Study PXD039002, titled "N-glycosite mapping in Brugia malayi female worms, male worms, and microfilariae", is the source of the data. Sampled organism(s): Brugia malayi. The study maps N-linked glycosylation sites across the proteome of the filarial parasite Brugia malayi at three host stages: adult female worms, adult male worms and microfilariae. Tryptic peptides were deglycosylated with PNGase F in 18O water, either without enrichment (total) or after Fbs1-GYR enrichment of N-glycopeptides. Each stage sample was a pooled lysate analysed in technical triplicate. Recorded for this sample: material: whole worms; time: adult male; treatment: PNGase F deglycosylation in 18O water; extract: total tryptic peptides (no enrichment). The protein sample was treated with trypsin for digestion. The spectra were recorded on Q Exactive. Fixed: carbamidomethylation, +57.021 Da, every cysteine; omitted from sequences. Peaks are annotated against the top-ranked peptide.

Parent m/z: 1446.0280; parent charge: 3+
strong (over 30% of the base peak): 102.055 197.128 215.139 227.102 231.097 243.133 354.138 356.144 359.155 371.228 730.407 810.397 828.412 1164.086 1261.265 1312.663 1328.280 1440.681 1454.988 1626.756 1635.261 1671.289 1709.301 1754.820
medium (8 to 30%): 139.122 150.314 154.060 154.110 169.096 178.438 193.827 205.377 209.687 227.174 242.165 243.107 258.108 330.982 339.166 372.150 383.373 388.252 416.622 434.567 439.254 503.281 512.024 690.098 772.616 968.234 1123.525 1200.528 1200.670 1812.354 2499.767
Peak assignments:
y28^2 1635.261
a2 215.139
y31^2 1754.820
y11 1312.663
b2 243.133
internal PEE 356.144
y6 730.407
internal EQN-H2O 354.138
y28-NH3^2 1626.756
internal TEQ 359.155
b7-H2O 810.397
a1 102.055
y20^2 1164.086
b7 828.412
y3-NH3 371.228
y3 388.252
b4-H2O 439.254
y4 503.281
internal EQN 372.150
Suggested sequence: ELLTEQNPAAPEEESEELEVEGLKETEPEVEQVQDQLK
Reliability: 60%
Lower-ranked matches: something unlisted 40%
Precursor neutral mass: 4335.062 Da